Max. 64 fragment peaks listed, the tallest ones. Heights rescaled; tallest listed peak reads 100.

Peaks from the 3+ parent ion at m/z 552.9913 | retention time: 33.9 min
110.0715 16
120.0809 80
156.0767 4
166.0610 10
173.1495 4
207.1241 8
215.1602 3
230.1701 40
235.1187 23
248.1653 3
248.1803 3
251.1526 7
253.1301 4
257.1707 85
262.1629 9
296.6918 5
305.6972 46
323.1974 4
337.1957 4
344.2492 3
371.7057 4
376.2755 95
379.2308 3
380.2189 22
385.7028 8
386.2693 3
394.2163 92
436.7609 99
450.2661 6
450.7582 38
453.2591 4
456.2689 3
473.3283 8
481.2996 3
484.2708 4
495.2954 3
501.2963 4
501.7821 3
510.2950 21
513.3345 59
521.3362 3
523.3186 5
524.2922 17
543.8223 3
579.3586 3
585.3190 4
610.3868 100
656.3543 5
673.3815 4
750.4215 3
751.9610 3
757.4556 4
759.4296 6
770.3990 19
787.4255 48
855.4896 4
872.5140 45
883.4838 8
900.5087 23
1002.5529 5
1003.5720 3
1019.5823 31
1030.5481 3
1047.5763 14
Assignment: (tmt)-RDTANLFPHK(tmt) - near certain
Elemental formula: C69[13C]8H123N19[15N]2O19
Theoretical neutral mass: 1655.9513 Da
Bond coverage: 8 of 9
Organism: Rattus norvegicus
Peaks accounted for:
376.2755	y1 +K(tmt)
513.3345	y2 +H
257.1707	y2²⁺
610.3868	y3 +P
305.6972	y3²⁺
757.4556	y4 +F
379.2308	y4²⁺
386.2693	b1 +(tmt)-R
501.2963	b2 +D
251.1526	b2²⁺
673.3815	b4 +TA
337.1957	b4²⁺
787.4255	b5 +N
394.2163	b5²⁺
900.5087	b6 +L
450.7582	b6²⁺
1047.5763	b7 +F
524.2922	b7²⁺
484.2708	b2-NH3
585.3190	b3-NH3
656.3543	b4-NH3
770.3990	b5-NH3
385.7028	b5-NH3²⁺
883.4838	b6-NH3
1030.5481	b7-NH3
759.4296	a5
872.5140	a6
1019.5823	a7
207.1241	internal PH-CO
235.1187	internal PH
110.0715	immonium H
120.0809	immonium F
230.1701	cleaved tag

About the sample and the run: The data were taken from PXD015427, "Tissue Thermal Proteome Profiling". organism=Rattus norvegicus. Protease for the digest: trypsin. The mass spectrometer used was Q Exactive, with HCD as the fragmentation method.